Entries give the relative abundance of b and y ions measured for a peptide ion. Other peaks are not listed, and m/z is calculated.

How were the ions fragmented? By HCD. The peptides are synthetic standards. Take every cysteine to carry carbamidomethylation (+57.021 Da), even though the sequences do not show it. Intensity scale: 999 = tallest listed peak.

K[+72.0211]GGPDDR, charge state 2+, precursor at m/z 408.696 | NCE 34
175.119	999	y1
258.145	42	b2
290.146	39	y2
315.166	45	b3

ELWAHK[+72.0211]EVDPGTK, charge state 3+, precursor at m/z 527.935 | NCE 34
147.113	79	y1
201.621	22	y4(2+)
243.134	25	b2
248.160	65	y2
305.182	68	y3
402.235	999	y4
473.248	10	y8(2+)
517.262	41	y5
541.777	79	y9(2+)
577.296	145	y10(2+)
616.330	39	y6
670.336	45	y11(2+)
745.373	50	y7
945.489	81	y8
1082.548	14	y9

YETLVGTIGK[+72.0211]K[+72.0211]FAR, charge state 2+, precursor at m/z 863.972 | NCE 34
175.119	92	y1
246.156	32	y2
293.113	247	b2
393.224	43	y3
394.161	251	b3
507.245	41	b4
593.341	58	y4
606.313	15	b5
793.457	53	y5
850.478	385	y6
963.562	158	y7
1064.610	147	y8
1121.631	999	y9
1220.700	401	y10
1333.784	96	y11
1434.832	92	y12

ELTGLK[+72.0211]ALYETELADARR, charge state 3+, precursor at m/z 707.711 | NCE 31
175.119	430	y1
243.134	81	b2
344.182	60	b3
401.203	94	b4
402.257	36	y3
466.251	76	y8(2+)
514.287	24	b5
612.304	285	y10(2+)
668.846	224	y11(2+)
704.365	999	y12(2+)
804.423	531	y13(2+)
860.438	45	b15(2+)
860.965	389	y14(2+)
889.476	105	y15(2+)
931.496	115	y8
940.000	606	y16(2+)

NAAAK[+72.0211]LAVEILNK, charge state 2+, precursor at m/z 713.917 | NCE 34
147.113	397	y1
186.087	910	b2
257.124	999	b3
261.156	664	y2
328.162	350	b4
374.240	364	y3
487.324	367	y4
528.278	133	b5
616.366	325	y5
641.362	69	b6
712.399	53	b7
715.435	367	y6
786.472	783	y7
899.556	763	y8
1099.672	439	y9
1170.709	433	y10
1241.746	300	y11

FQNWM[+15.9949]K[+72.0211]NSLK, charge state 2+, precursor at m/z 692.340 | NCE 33
147.113	629	y1
260.197	265	y2
276.134	999	b2
347.229	272	y3
390.177	251	b3
461.272	395	y4
661.388	751	y5
808.423	404	y6
994.503	457	y7
1108.546	805	y8

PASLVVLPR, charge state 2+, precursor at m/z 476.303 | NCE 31
169.097	759	b2
175.119	406	y1
256.129	501	b3
272.172	161	y2
369.213	268	b4
385.256	195	y3
468.282	159	b5
484.324	628	y4
583.393	838	y5
696.477	232	y6
783.509	999	y7
854.546	539	y8

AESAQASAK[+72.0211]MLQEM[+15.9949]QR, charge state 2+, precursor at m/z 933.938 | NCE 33
175.119	482	y1
201.087	702	b2
288.119	613	b3
303.178	187	y2
359.156	208	b4
450.213	333	y3
487.215	213	b5
558.252	152	b6
579.255	506	y4
645.284	117	b7
707.314	615	y5
820.398	549	y6
916.437	197	b9
951.439	974	y7
1151.555	628	y8
1222.592	538	y9
1309.624	999	y10
1380.661	809	y11
1508.720	84	y12

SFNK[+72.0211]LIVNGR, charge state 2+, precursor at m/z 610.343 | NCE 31
175.119	255	y1
232.140	131	y2
235.108	254	b2
346.183	248	y3
349.151	214	b3
436.272	52	y7(2+)
445.252	700	y4
493.293	72	y8(2+)
523.287	5	b9(2+)
549.267	330	b4
558.336	999	y5
566.827	10	y9(2+)
662.351	69	b5
671.420	858	y6
775.435	8	b6
871.536	274	y7
874.503	19	b7
985.579	415	y8
1045.568	1	b9

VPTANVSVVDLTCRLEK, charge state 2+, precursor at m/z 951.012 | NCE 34
147.113	71	y1
197.128	206	b2
298.176	126	b3
369.213	141	b4
483.256	602	b5
545.341	58	y4
582.325	117	b6
669.357	48	b7
705.371	43	y5
768.425	36	b8
802.427	40	y14(2+)
806.419	141	y6
901.477	155	y16(2+)
919.503	535	y7
1034.530	241	y8
1133.598	486	y9
1232.667	264	y10
1319.699	999	y11
1418.767	202	y12
1532.810	211	y13
1603.847	133	y14
1704.895	164	y15